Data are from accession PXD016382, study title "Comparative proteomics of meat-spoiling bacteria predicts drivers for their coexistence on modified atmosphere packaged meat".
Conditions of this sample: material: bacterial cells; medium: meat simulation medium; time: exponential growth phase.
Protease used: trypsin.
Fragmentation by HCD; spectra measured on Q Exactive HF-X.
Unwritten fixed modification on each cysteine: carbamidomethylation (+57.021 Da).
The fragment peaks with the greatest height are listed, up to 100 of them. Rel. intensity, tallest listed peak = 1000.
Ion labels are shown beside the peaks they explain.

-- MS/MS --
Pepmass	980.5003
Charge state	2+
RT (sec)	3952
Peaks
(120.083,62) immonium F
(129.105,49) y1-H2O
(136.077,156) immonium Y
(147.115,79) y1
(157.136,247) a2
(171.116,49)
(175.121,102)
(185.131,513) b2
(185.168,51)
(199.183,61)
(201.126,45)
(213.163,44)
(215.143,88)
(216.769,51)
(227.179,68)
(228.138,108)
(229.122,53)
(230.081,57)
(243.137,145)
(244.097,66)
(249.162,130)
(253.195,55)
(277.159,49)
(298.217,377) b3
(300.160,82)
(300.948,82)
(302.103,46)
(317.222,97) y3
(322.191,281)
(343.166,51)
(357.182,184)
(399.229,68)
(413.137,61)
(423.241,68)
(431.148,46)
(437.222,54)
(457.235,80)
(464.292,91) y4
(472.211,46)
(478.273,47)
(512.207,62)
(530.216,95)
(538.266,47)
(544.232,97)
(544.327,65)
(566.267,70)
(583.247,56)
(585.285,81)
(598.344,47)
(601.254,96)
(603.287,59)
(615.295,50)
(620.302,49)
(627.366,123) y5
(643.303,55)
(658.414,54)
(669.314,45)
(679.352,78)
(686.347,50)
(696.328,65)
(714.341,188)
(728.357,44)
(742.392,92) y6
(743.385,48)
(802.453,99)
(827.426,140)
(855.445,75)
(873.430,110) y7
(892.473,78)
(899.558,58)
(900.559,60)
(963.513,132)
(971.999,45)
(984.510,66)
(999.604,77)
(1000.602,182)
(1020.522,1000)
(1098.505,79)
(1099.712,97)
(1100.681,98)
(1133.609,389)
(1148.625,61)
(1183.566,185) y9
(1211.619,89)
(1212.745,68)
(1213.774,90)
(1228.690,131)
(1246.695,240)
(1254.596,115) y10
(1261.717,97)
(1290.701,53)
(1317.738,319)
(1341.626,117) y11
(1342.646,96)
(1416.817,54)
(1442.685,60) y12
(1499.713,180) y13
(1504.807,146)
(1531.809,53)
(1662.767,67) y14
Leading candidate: AILYGTSAYFMDYFGLK
Estimated probability: 99%
PTMs: none
Calculated mass: 1958.9488 Da
Error: +19.0 ppm
Bond coverage: 13 of 16
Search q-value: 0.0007
Organism: Carnobacterium divergens